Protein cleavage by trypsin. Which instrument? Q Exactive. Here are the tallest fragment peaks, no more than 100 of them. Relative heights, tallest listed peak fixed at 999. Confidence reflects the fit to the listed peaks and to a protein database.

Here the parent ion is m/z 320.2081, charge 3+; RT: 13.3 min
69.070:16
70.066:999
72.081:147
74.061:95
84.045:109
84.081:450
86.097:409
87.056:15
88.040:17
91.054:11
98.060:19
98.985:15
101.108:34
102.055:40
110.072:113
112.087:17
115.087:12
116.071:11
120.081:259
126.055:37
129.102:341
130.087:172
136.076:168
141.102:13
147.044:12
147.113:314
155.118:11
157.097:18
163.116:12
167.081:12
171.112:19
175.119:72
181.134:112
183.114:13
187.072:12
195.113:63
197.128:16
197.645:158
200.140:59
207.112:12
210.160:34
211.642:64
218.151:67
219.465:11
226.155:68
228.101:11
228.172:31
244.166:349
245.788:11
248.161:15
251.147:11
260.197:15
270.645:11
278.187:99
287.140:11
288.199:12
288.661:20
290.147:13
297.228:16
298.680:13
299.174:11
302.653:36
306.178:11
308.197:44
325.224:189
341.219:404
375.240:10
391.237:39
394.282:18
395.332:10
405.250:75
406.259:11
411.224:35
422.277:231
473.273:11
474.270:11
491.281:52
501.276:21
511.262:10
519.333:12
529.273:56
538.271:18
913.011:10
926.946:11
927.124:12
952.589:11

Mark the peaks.
147.113 (y_1 +K), 74.061 (y_1(2+)), 244.166 (y_2 +P), 341.219 (y_3 +P), 171.112 (y_3(2+)), 228.172 (b_2 +KV), 325.224 (b_3 +P), 163.116 (b_3(2+)), 422.277 (b_4 +P), 211.642 (b_4(2+)), 519.333 (b_5 +P), 129.102 (y_1-H2O), 130.087 (y_1-NH3), 226.155 (y_2-H2O), 210.160 (b_2-H2O), 308.197 (b_3-NH3), 405.250 (b_4-NH3), 101.108 (a_1), 297.228 (a_3), 394.282 (a_4), 195.113 (int(PP)), 197.128 (int(VP)), 391.237 (int(VPPP)), 70.066 (immonium P), 72.081 (immonium V), 84.081 (immonium K-NH3)

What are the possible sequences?
#1 KVPPPVPPK: 0.99

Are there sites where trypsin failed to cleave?
1; cleavage was missed after K1.

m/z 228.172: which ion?
The peak at m/z 228.172 is the ion b_2, which here means the first 2 residues (KV), charge 1+.

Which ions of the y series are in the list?
y1, y2 and y3.

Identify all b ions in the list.
b2, b3, b4 and b5.